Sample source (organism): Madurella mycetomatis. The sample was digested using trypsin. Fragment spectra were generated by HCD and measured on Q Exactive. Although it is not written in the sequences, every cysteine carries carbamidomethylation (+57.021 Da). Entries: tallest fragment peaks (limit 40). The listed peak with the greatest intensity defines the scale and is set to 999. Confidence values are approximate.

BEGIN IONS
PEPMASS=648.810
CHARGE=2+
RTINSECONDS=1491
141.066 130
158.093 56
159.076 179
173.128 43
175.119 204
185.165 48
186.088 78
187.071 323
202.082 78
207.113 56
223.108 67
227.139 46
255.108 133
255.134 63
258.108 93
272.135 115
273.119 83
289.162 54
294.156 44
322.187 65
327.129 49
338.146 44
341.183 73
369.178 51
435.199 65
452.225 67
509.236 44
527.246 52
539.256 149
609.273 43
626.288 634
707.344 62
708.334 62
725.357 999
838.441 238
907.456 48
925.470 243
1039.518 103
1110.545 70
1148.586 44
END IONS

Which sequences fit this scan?
GEANSIVSSYNR, very high, 99%

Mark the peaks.
175.119 is y(1); 289.162 is y(2); 452.225 is y(3); 539.256 is y(4); 626.288 is y(5); 725.357 is y(6); 838.441 is y(7); 925.470 is y(8); 1039.518 is y(9); 1110.545 is y(10); 187.071 is b(2); 258.108 is b(3); 158.093 is y(1)-NH3; 272.135 is y(2)-NH3; 435.199 is y(3)-NH3; 707.344 is y(6)-H2O; 708.334 is y(6)-NH3; 907.456 is y(8)-H2O; 159.076 is a(2); 186.088 is int. AN; 202.082 is int. NS; 255.108 is int. ANS-H2O; 273.119 is int. ANS

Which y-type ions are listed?
y1, y2, y3, y4, y5, y6, y7, y8, y9 and y10.

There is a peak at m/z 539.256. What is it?
The ion y(4) gives the peak at m/z 539.256; it corresponds to the last 4 residues (SYNR), charge 1+.

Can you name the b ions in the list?
b2 and b3.